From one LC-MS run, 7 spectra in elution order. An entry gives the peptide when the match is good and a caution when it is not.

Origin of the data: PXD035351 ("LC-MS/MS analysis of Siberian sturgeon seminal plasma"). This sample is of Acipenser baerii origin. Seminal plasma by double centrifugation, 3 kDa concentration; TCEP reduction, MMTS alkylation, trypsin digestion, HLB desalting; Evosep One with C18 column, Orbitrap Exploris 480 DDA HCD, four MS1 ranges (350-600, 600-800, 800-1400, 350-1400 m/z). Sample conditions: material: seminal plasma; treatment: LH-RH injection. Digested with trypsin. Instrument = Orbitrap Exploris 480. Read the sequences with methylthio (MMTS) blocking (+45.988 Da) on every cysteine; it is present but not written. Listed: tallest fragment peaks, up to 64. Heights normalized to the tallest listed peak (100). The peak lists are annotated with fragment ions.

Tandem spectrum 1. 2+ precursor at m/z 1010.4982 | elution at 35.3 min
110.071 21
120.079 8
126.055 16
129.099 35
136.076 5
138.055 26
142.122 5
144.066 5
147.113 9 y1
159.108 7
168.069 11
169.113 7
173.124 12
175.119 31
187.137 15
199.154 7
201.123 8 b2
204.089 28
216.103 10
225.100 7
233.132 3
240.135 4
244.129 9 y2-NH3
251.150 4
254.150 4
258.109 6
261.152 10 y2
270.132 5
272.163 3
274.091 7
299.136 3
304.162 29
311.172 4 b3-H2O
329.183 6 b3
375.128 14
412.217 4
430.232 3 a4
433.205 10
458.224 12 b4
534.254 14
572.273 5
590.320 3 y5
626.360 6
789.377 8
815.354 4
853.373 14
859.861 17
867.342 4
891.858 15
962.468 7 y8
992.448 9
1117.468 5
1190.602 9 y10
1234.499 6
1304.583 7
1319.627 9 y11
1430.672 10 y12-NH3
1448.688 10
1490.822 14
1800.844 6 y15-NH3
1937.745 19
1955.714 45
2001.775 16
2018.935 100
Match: SLQEIQELDKEDESLNK isolated at M+2
Probability: 0.50
Not ruled out: SLQEIQ[+0.9840]ELDKEDESLNK isolated at M+1 (0.40)
Deamidation and a 13C precursor both add about 1 Da.

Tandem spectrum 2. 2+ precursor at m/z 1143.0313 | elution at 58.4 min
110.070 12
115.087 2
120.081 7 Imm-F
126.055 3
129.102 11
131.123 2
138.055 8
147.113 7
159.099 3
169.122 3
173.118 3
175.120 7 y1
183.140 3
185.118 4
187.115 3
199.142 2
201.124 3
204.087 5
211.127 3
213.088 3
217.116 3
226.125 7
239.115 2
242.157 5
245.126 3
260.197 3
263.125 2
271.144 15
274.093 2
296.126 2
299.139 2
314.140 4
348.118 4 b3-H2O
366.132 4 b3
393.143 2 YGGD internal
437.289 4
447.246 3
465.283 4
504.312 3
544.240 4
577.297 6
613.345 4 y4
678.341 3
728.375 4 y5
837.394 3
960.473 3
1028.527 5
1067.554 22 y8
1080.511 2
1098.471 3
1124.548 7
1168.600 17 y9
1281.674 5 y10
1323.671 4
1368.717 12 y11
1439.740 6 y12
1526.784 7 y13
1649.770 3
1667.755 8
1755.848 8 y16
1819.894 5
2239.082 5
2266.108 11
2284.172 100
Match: N[+0.9840]SYYGGDSASITPLEDFYKR isolated at M+1
Probability: 0.85
Not ruled out: NSYYGGDSASITPLEDFYKR isolated at M+2 (0.05)
Deamidation and a 13C precursor both add about 1 Da.
Modifications: deamidation on N1
Formula: C102H146N24O36
Bonds covered: 11 of 19

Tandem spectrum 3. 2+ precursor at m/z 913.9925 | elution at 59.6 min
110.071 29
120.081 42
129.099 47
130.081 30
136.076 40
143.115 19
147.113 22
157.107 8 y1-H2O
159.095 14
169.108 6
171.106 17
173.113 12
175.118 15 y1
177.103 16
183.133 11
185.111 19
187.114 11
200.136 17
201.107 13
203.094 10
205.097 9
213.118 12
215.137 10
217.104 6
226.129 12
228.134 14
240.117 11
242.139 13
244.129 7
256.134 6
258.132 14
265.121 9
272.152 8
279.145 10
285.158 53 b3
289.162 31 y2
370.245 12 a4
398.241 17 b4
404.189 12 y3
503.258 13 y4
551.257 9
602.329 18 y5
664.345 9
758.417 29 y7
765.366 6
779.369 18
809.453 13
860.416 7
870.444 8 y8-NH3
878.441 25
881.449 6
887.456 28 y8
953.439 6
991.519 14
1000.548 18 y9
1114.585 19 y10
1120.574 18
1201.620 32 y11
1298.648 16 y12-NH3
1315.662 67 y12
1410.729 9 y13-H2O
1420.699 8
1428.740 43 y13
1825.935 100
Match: GINILNSNLEGVVVDNR isolated at M+1
Probability: 0.99
Modifications: none
Formula: C77H132N24O27
Bonds covered: 13 of 16

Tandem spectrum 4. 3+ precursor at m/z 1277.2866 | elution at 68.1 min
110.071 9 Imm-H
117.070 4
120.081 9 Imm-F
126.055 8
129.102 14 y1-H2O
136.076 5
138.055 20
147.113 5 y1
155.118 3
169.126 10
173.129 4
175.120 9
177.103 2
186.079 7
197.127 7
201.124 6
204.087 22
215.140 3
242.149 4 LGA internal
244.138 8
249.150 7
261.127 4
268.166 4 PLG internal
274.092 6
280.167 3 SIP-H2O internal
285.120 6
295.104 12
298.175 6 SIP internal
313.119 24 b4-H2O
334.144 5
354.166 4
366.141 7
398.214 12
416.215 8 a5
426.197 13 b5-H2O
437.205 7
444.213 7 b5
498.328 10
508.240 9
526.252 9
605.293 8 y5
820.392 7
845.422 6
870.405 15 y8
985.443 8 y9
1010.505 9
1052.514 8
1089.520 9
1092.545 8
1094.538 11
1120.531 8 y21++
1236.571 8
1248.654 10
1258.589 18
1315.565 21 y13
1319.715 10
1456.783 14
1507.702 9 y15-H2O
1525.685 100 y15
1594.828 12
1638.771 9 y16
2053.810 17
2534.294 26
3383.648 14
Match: EGGSIPVTLTFQEATGQNVM[+15.9949]LLPLGASDDGAHSQNEK isolated at M+2
Probability: 0.80
Not ruled out: none of these (0.20)

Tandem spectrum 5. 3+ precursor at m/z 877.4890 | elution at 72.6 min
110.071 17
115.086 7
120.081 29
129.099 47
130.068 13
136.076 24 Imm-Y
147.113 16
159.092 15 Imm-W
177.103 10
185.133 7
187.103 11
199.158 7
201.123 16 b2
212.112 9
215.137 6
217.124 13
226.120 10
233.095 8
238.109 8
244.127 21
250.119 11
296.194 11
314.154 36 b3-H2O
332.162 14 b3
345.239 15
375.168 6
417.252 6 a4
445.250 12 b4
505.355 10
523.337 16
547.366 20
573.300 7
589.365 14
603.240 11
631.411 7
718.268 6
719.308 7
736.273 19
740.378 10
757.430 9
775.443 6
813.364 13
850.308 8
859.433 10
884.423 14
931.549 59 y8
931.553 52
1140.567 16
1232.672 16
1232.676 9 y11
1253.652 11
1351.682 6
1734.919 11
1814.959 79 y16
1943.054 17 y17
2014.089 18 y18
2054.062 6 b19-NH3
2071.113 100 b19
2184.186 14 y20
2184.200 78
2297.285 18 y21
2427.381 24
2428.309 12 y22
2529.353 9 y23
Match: VTMIIGAKPWLADVSDPLYVAGRR isolated at M+2
Probability: 0.90
Modifications: none
Formula: C120H194N32O32S
Bonds covered: 10 of 23

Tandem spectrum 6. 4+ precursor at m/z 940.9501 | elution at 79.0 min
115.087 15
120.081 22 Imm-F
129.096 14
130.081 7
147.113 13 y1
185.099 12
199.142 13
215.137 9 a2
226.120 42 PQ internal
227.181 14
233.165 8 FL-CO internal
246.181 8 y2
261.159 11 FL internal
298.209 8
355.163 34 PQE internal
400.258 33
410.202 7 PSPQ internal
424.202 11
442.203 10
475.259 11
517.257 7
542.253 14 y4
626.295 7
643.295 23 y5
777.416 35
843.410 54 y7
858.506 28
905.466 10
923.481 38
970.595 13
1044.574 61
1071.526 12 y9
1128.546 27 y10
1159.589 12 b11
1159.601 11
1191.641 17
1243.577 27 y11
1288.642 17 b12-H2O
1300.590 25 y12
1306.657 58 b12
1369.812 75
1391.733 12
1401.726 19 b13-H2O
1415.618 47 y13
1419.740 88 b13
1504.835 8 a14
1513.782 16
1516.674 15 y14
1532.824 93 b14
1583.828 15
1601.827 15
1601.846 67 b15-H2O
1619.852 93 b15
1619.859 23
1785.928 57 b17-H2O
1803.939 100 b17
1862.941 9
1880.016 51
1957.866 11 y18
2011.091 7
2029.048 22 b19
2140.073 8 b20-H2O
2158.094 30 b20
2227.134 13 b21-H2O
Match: ELDGPSHRPAVFLLSPSPQESTN[+0.9840]GN[+0.9840]GEVSLTCFVK
Probability: 0.95
Modifications: deamidation on N23 and deamidation on N25
Formula: C163H254N42O56S2
Error: -1.3 ppm
Bonds covered: 19 of 34

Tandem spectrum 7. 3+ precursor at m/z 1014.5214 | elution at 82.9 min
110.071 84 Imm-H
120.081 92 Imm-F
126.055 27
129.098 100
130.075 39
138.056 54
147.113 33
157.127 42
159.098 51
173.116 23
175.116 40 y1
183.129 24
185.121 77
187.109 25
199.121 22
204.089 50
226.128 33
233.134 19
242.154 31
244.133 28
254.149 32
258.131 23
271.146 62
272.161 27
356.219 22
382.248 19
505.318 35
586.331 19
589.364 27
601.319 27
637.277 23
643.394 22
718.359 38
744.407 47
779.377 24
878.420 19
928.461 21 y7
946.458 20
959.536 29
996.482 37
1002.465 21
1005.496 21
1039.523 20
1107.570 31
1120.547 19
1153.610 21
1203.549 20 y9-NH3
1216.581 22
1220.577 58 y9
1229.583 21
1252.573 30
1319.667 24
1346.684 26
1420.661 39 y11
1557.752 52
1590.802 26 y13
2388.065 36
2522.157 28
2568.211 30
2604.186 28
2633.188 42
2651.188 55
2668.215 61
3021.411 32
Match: VHKEFEVGLIQPAAVTVYEYYALENR isolated at M+3
Probability: 0.25
Not ruled out: VHKEFEVGLIQ[+0.9840]PAAVTVYEYYALENR isolated at M+2 (0.20); none of these (0.55)
Deamidation and a 13C precursor both add about 1 Da.